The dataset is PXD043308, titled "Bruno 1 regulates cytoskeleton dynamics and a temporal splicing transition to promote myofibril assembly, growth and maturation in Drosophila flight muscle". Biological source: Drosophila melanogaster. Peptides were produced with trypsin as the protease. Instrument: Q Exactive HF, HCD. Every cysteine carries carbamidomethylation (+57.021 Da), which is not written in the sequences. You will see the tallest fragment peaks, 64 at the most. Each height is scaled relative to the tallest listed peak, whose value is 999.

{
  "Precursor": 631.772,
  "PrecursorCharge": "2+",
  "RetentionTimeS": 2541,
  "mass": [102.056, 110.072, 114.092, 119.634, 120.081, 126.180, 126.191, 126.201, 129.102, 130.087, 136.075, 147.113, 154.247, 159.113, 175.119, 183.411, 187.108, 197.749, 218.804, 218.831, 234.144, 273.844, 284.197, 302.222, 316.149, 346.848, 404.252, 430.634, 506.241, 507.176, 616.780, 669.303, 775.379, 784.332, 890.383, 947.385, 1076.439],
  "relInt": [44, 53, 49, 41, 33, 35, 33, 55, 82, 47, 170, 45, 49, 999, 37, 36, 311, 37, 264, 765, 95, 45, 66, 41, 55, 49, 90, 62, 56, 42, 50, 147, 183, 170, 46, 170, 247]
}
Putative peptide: SVEYDYNNMK (prob. 0.99)
Formula: C54H79N13O20S; Theoretical neutral mass: 1261.5285 Da; Share of listed intensity explained: 53%; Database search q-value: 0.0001; Order taken from the database: S1-V2, N7-M9
Fragment ions: {"147.113": "y1", "506.241": "y4", "669.303": "y5", "784.332": "y6", "947.385": "y7", "1076.439": "y8", "187.108": "b2", "316.149": "b3", "129.102": "y1-H2O", "130.087": "y1-NH3", "159.113": "a2", "102.056": "imm(E)", "136.075": "imm(Y)"}